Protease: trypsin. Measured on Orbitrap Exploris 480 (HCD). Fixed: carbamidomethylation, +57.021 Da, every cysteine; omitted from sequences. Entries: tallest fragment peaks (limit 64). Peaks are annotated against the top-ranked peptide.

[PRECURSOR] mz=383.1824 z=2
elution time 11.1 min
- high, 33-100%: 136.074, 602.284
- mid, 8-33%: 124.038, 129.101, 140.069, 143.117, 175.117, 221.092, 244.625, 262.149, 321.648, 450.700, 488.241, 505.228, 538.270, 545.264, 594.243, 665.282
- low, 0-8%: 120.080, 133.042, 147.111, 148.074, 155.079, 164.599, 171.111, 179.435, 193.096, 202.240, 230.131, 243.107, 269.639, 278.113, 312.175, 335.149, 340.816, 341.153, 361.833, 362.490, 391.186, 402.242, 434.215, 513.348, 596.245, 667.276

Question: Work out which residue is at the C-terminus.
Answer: Arginine (R)

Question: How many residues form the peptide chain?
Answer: 7 amino acid residues.

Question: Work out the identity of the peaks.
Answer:
ion	m/z
immonium Y	136.07
y6	602.28
y5	545.26
y1	175.12
y4++	244.63
b2	221.09
y2	262.15
y4	488.24
a2	193.10
y3	391.19
b3	278.11
GP internal	155.08

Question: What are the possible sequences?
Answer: YGGPESR
How sure: high

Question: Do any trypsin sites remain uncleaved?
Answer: No.

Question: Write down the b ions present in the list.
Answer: b2 and b3.